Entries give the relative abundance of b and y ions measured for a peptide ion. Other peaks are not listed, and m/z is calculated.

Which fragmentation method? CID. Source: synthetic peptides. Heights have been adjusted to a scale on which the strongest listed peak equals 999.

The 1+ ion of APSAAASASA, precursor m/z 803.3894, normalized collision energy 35
256.13 39 b3+
327.17 130 b4+
335.16 13 y4+
398.20 389 b5+
406.19 26 y5+
469.24 441 b6+
477.23 65 y6+
548.27 65 y7+
556.27 415 b7+
627.31 999 b8+
635.30 39 y8+
714.34 571 b9+
732.35 52 y9+

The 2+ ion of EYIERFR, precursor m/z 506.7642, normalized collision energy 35
175.12 130 y1+
293.11 90 b2+
304.17 40 y4++
322.19 160 y2+
360.71 140 y5++
406.20 30 b3+
419.71 20 b6++
442.24 999 y6++
478.29 649 y3+
535.24 20 b4+
607.33 60 y4+
691.34 90 b5+
720.42 50 y5+
838.41 110 b6+

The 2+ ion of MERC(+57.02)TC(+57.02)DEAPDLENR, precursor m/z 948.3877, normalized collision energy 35
289.16 130 y2+
407.71 20 y7++
417.19 30 b3+
418.20 20 y3+
472.23 10 y8++
531.29 999 y4+
577.22 20 b4+
646.32 60 y5+
678.27 30 b5+
683.25 40 b11++
743.37 220 y6+
814.41 440 y7+
818.35 270 y13++
838.30 50 b6+
861.33 20 b14++
882.87 60 y14++
943.45 20 y8+
953.33 170 b7+
1058.47 60 y9+
1082.37 340 b8+
1153.41 210 b9+
1218.51 40 y10+
1250.46 20 b10+
1319.55 40 y11+
1365.49 839 b11+
1478.57 60 b12+
1479.58 80 y12+
1607.61 200 b13+
1721.66 50 b14+

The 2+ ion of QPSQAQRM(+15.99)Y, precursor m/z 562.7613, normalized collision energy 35
182.08 100 y1+
226.12 33 b2+
329.12 266 y2+
406.69 67 y6++
441.21 67 b4+
450.21 233 y7++
472.22 67 b8++
485.22 999 y3+
498.73 67 y8++
512.25 100 b5+
613.28 333 y4+
684.31 366 y5+
796.41 33 b7+
899.40 33 y7+

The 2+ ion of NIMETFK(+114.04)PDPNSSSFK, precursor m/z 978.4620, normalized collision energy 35
359.17 20 b3+
381.21 20 y3+
468.25 30 y4+
488.22 40 b4+
489.73 10 y9++
555.28 30 y5+
589.27 40 b5+
684.33 10 y11++
701.33 40 b11++
734.86 10 y12++
736.33 70 b6+
766.37 999 y7+
799.38 30 y13++
831.88 10 b14++
864.90 100 y14++
881.40 20 y8+
921.44 140 y15++
1190.55 140 b9+
1220.59 200 y10+
1367.66 60 y11+
1401.65 10 b11+
1468.71 110 y12+
1488.68 10 b12+
1597.75 40 y13+
1728.79 20 y14+

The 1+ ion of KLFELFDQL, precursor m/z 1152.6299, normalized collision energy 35
389.25 50 b3+
518.30 200 b4+
522.26 20 y4+
631.38 130 b5+
635.34 30 y5+
764.38 40 y6+
778.45 390 b6+
893.48 999 b7+
911.45 40 y7+
1021.54 809 b8+
1024.54 30 y8+